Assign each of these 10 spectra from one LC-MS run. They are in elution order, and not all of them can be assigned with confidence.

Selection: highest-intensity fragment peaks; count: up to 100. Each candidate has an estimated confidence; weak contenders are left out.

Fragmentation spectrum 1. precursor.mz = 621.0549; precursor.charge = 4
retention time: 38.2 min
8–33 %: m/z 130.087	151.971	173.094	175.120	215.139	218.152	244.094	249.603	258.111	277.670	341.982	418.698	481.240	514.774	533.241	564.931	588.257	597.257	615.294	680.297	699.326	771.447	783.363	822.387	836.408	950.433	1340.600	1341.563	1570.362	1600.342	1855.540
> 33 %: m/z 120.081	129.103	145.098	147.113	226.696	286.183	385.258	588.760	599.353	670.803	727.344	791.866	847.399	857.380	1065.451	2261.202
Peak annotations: 147.11 = y1, 218.15 = y2, 699.33 = y7, 418.70 = y8 2+, 950.43 = y9, 1065.45 = y10, 533.24 = y10 2+, 597.26 = y11 2+, 1340.60 = y12, 670.80 = y12 2+, 727.34 = y13 2+, 791.87 = y14 2+, 129.10 = b2 2+, 599.35 = b5, 771.45 = b7, 514.77 = b9 2+, 130.09 = y1-NH3, 588.26 = y11-H2O 2+, 588.76 = y11-NH3 2+, 145.10 = TA-CO internal, 173.09 = TA internal, 244.09 = DQ internal, 258.11 = QE internal, 120.08 = F immonium
Peptide: KKDQVTAQEIFQDNHEDGPT(-h2o)AK
Certainty: 45%
Runners-up: KKDQVTAQEIFQDNHED(-h2o)GPTAK 25%; KKDQVTAQEIFQDNHE(-h2o)DGPTAK 15%
These differ only in where the modification sits.
Protein's organism: Homo sapiens

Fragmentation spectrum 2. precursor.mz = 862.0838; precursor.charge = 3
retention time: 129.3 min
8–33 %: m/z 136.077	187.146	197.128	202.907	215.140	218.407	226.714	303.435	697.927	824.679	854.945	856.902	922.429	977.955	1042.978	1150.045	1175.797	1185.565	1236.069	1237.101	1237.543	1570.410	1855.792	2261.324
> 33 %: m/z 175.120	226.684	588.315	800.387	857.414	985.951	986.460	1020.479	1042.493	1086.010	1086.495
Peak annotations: 175.12 = y1, 588.32 = y5, 800.39 = y7, 857.41 = y8, 1020.48 = y9, 985.95 = y17 2+, 1042.49 = y18 2+, 1086.01 = y19 2+, 1150.05 = y20 2+, 1185.57 = y21 2+, 1236.07 = y22 2+, 215.14 = b2, 197.13 = b2-H2O, 187.15 = a2, 136.08 = Y immonium, 986.46 = y17 2+ 13C
Peptide: ITAQSIEELC(cam)AVNLYGPDAQVDR with a sodium ion in place of a proton (+21.982 Da) (unlocalised)
Certainty: 90%
Protein's organism: Homo sapiens

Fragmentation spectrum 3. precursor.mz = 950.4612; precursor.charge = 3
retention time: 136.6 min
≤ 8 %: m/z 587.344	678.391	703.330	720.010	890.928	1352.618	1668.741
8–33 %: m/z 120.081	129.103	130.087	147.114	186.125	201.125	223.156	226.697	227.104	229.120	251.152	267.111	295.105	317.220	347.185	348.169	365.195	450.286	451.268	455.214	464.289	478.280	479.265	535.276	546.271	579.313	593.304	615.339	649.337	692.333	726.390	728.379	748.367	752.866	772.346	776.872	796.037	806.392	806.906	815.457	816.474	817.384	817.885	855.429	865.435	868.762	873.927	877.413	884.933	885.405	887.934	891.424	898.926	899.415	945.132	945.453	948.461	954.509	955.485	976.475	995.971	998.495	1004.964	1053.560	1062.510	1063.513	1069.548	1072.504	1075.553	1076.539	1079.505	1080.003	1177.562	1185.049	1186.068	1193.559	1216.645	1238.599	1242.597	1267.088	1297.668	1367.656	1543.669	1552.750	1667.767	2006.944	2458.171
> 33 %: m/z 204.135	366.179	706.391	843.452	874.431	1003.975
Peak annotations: 147.11 = y1, 204.14 = y2, 317.22 = y3, 464.29 = y4, 579.31 = y5, 726.39 = y6, 855.43 = y7, 954.51 = y8, 1053.56 = y9, 1216.65 = y10, 1367.66 = y11, 748.37 = y12 2+, 1552.75 = y13, 776.87 = y13 2+, 1667.77 = y14, 890.93 = y15 2+, 2006.94 = y17, 1003.98 = y17 2+, 1072.50 = y18 2+, 1186.07 = y20 2+, 1242.60 = y21 2+, 874.43 = y22 3+, 229.12 = b2, 366.18 = b3, 479.27 = b4, 593.30 = b5, 706.39 = b6, 843.45 = b7, 1069.55 = b9, 535.28 = b9 2+, 1297.67 = b11, 649.34 = b11 2+, 817.38 = b14 2+, 898.93 = b15 2+, 948.46 = b16 2+, 1062.51 = b18 2+, 1193.56 = b20 2+, 1267.09 = b21 2+, 129.10 = y1-H2O, 130.09 = y1-NH3, 186.13 = y2-H2O, 1063.51 = y18-H2O 2+, 1177.56 = y20-NH3 2+, 348.17 = b3-H2O, 1185.05 = b20-NH3 2+, 201.13 = a2, 451.27 = a4, 815.46 = a7, 223.16 = HI-CO internal, 227.10 = PE internal, 251.15 = HI internal, 267.11 = EH internal, 365.20 = HIN internal, 455.21 = PELD internal, 478.28 = HINL internal, 120.08 = F immonium, 817.89 = b14 2+ 13C, 891.42 = y15 2+ 13C
Peptide: VEHINLHPELDGQEYVVEFDFLGK, carrying a sodium ion in place of a proton (+21.982 Da) at an undetermined site
Certainty: 90%
Protein's organism: Homo sapiens

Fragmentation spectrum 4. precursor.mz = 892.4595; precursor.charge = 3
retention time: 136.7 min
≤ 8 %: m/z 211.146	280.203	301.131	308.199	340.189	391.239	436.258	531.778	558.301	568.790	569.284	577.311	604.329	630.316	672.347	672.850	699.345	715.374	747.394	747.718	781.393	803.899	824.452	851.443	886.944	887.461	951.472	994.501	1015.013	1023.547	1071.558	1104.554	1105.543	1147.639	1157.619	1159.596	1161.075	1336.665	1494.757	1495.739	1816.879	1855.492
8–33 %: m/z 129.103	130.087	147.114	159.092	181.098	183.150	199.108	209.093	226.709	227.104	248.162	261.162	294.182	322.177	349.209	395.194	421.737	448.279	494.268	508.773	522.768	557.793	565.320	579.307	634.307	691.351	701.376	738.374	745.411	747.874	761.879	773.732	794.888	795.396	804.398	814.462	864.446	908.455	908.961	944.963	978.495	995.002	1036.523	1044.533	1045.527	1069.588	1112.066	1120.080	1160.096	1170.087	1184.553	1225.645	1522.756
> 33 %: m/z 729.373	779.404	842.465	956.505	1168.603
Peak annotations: none made
Peptide: no peptide assigned

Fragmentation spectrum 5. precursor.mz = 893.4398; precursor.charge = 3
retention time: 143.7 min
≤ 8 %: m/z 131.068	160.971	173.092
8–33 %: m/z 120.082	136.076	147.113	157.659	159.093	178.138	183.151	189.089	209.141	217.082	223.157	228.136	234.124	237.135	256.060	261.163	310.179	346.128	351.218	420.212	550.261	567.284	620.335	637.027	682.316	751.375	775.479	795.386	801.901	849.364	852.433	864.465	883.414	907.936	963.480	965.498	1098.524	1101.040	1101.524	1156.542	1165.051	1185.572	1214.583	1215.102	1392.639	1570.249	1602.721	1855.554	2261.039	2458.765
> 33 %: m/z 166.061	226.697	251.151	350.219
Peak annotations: 147.11 = y1, 310.18 = y2, 567.28 = y4, 682.32 = y5, 795.39 = y6, 907.94 = y15 2+, 1101.04 = y19 2+, 1165.05 = y20 2+, 1214.58 = y21 2+, 251.15 = b2, 350.22 = b3, 751.38 = b7, 864.47 = b8, 1098.52 = b10, 550.26 = y4-NH3, 1156.54 = y20-NH3 2+, 223.16 = a2, 173.09 = AT internal, 189.09 = TD-CO internal, 209.14 = HV-CO internal, 217.08 = TD internal, 228.14 = VQ internal, 237.14 = HV internal, 120.08 = F immonium, 136.08 = Y immonium
Peptide: IHVQGTDLPDPIATFQQLDQEYK plus a sodium ion in place of a proton (+21.982 Da), site not determined
Certainty: 90%
Protein's organism: Homo sapiens

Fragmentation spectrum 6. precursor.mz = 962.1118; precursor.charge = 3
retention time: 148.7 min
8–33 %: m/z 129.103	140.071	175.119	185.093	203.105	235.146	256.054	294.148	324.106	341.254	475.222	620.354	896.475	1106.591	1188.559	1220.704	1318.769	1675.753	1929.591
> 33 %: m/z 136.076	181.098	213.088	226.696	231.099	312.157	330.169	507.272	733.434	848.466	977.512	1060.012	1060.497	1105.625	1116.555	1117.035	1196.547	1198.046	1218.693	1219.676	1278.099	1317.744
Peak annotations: 175.12 = y1, 507.27 = y4, 620.35 = y5, 733.43 = y6, 848.47 = y7, 977.51 = y8, 1105.63 = y9, 1218.69 = y10, 1317.74 = y11, 896.48 = y15 2+, 1060.01 = y18 2+, 1116.56 = y19 2+, 1196.55 = y20 2+, 1278.10 = y21 2+, 231.10 = b2, 330.17 = b3, 213.09 = b2-H2O, 312.16 = b3-H2O, 475.22 = b4-H2O, 203.11 = a2, 324.11 = YC(cam) internal, 136.08 = Y immonium
Peptide: ETVYC(cam)LN(-nh3)DDDETEVLKEDIIQGFR
Certainty: 70%

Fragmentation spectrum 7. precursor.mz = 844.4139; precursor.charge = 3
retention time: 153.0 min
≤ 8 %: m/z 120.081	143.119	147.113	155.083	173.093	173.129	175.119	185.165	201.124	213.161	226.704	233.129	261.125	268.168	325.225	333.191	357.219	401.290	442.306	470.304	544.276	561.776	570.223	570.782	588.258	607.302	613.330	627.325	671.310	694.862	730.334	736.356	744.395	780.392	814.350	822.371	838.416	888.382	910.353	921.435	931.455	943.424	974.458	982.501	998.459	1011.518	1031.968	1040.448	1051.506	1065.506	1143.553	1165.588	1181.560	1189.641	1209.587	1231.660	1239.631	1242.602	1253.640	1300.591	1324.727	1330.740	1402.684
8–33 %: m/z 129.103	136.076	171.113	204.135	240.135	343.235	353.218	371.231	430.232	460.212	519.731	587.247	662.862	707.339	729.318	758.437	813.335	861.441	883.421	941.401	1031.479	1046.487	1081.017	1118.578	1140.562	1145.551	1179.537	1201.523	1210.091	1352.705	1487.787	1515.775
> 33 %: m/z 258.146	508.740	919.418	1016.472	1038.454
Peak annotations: none made
Peptide: not identified

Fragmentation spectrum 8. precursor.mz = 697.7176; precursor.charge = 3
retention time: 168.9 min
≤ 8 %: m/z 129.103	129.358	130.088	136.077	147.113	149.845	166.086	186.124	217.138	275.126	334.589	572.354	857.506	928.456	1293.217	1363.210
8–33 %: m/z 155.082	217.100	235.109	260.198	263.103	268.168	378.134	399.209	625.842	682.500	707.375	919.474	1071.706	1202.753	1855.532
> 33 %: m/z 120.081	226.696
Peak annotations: 147.11 = y1, 260.20 = y2, 682.50 = y6, 1071.71 = y9, 1202.75 = y10, 857.51 = y15 2+, 263.10 = b2, 378.13 = b3, 129.10 = y1-H2O, 130.09 = y1-NH3, 235.11 = a2, 155.08 = PG internal, 268.17 = PGL internal, 399.21 = PGLM internal, 120.08 = F immonium
Peptide: FDDPGLMLMGFK(cam)PLVLLK
Certainty: 35%

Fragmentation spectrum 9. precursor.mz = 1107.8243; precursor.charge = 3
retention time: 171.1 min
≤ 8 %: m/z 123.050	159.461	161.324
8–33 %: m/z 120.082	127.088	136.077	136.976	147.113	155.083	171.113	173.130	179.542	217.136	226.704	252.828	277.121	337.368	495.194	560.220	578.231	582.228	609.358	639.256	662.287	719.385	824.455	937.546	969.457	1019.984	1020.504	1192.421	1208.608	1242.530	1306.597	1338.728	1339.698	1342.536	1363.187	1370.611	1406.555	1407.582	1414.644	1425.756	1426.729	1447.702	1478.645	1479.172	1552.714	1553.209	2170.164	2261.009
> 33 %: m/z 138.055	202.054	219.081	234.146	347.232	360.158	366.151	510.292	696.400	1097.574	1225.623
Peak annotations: 147.11 = y1, 234.15 = y2, 347.23 = y3, 510.29 = y4, 609.36 = y5, 696.40 = y6, 824.46 = y7, 937.55 = y8, 1097.57 = y9, 1225.62 = y10, 1338.73 = y11, 1425.76 = y12, 969.46 = y16 2+, 1019.98 = y17 2+, 1306.60 = y22 2+, 1370.61 = y23 2+, 1478.65 = y25 2+, 219.08 = b2, 366.15 = b3, 495.19 = b4, 582.23 = b5, 1208.61 = y10-NH3, 155.08 = b2-CH4SO, 277.12 = FE internal, 120.08 = F immonium, 136.08 = Y immonium
Peptide: AM(ox)FESQSEDELTPFDMSIQC(cam)IQSVYISK, carrying a sodium ion in place of a proton (+21.982 Da) at an undetermined site
Certainty: 90%
Protein's organism: Homo sapiens

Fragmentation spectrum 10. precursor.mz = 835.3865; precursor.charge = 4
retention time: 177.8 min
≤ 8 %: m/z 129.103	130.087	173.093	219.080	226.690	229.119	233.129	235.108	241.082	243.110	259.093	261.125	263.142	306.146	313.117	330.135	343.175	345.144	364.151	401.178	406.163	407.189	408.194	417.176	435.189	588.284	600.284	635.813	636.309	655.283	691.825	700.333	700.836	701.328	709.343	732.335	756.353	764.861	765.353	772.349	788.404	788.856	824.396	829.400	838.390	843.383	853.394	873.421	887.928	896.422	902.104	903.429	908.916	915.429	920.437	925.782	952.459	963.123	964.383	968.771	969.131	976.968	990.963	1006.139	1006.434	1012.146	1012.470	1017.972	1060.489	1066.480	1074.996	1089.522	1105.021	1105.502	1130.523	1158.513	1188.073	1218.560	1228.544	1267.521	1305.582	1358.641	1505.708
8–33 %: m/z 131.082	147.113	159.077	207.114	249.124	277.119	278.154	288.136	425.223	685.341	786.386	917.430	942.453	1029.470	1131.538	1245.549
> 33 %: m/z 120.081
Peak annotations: 147.11 = y1, 278.15 = y2, 425.22 = y3, 588.28 = y4, 685.34 = y5, 343.18 = y5 2+, 786.39 = y6, 915.43 = y7, 1029.47 = y8, 1130.52 = y9, 1245.55 = y10, 1358.64 = y11, 1505.71 = y12, 1017.97 = y16 2+, 1075.00 = y17 2+, 1131.54 = y18 2+, 1188.07 = y19 2+, 902.10 = y22 3+, 925.78 = y23 3+, 159.08 = b2, 306.15 = b3, 435.19 = b4, 853.39 = b15 2+, 917.43 = b16 2+, 990.96 = b17 2+, 1105.02 = b19 2+, 129.10 = y1-H2O, 130.09 = y1-NH3, 261.13 = y2-NH3, 408.19 = y3-NH3, 1066.48 = y17-NH3 2+, 288.14 = b3-H2O, 417.18 = b4-H2O, 908.92 = b16-NH3 2+, 131.08 = a2, 207.11 = SF-CO internal, 229.12 = LD internal, 235.11 = SF internal, 241.08 = EE-H2O internal, 243.11 = NQ internal, 249.12 = FE-CO internal, 259.09 = EE internal, 277.12 = FE internal, 345.14 = TNE internal, 364.15 = SFE internal, 401.18 = ASNQ internal, 406.16 = FEE internal, 120.08 = F immonium
Peptide: ASFEEASNQLINHIEQFLDTNETPYFMK plus a sodium ion in place of a proton (+21.982 Da), site not determined
Certainty: 90%
Protein's organism: Homo sapiens

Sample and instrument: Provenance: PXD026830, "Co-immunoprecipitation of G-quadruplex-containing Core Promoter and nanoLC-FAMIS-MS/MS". The sample originates from Homo sapiens. The study asks how G-quadruplex structures in core promoter DNA influence transcription by identifying nuclear proteins that bind a biotin-labeled G4-forming core promoter DNA. Pull-downs with HEK293T nuclear extract were done with or without the G4-stabilizing ligand TMPyP4 (20 µM). The sample: strain: HEK293T; material: nuclear extract; extract: pull-down with biotinylated G4-containing core promoter DNA; treatment: vehicle (DMSO). Proteolysis: trypsin. The instrument in this experiment was Orbitrap Exploris 480; ions were fragmented by HCD.